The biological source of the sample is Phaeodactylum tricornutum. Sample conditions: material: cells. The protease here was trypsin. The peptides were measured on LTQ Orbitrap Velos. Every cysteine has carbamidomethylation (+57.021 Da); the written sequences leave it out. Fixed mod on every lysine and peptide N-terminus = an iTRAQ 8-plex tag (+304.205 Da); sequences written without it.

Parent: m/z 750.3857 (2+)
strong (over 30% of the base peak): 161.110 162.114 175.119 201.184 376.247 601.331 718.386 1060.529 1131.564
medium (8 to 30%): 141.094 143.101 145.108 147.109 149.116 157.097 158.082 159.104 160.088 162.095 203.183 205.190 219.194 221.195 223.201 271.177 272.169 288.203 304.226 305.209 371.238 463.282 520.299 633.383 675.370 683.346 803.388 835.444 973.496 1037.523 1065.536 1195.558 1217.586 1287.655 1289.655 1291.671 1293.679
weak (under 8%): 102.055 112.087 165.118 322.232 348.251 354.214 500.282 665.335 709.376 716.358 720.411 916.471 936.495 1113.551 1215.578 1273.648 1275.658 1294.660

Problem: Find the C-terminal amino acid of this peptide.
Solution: Arginine, written R.

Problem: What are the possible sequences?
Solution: ASGLSDTEM[+15.9949]LR
Confidence in the match: very high, 99%
Next best: none close

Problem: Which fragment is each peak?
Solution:
102.06,imm(E)
112.09,imm(R-NH3)
175.12,y1
271.18,y2-NH3
288.20,y2
348.25,a1
371.24,y3-CH4SO
376.25,b1
463.28,b2
500.28,y4-CH4SO
520.30,b3
601.33,y5-CH4SO
633.38,b4
665.34,y5
716.36,y6-CH4SO
718.39,parent-CH4SO++
720.41,b5
803.39,y7-CH4SO
835.44,b6
916.47,y8-CH4SO
936.50,b7
973.50,y9-CH4SO
1060.53,y10-CH4SO
1065.54,b8

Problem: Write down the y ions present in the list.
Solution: y1, y2 and y5.

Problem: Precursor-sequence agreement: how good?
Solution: Calculation gives m/z 750.3875, hence an error of -2.4 ppm.

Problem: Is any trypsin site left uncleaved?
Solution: Zero missed sites.